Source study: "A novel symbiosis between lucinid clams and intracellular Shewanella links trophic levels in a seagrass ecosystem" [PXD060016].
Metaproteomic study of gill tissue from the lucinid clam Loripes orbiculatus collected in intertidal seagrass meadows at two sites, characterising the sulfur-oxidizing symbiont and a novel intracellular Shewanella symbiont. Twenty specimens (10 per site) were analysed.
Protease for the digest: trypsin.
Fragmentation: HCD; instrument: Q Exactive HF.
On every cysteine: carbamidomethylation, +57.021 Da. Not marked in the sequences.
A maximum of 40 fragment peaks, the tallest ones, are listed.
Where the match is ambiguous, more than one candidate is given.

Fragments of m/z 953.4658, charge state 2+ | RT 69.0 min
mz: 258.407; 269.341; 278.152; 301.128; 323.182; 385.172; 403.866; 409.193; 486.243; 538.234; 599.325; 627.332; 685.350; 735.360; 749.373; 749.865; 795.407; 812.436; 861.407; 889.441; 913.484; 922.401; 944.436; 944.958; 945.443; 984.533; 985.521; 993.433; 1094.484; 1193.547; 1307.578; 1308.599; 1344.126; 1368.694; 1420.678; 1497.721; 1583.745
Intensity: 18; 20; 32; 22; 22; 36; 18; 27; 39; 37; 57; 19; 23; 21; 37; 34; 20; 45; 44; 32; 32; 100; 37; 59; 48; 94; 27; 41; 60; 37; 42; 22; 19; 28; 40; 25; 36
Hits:
1) KGHYLNVTAPTADEMMK: 0.99
Molecular formula: C82H132N22O26S2
Calculated monoisotopic mass: 1904.9125 Da
Precursor mass error: +2.4 ppm
Source protein: Form I ribulose bisphosphate carboxylase large subunit (JAZ07_16005, A0A9E4N5G2)
Measured neutral mass: 1904.917 Da
Fragment ions: y(2)+ (278.152); int(HY) (301.128); b(3)+ (323.182); int(PTAD) (385.172); y(3)+ (409.193); b(4)+ (486.243); y(4)+ (538.234); b(5)+ (599.325); b(12)++ (627.332); b(14)++ (749.373); b(7)-NH3+ (795.407); b(7)+ (812.436); b(8)+ (913.484); y(8)+ (922.401); parent-NH3++ (944.958); b(9)+ (984.533); y(9)+ (993.433); y(10)+ (1094.484); y(11)+ (1193.547); y(12)+ (1307.578); b(13)+ (1368.694); y(13)+ (1420.678); b(14)+ (1497.721); y(14)+ (1583.745)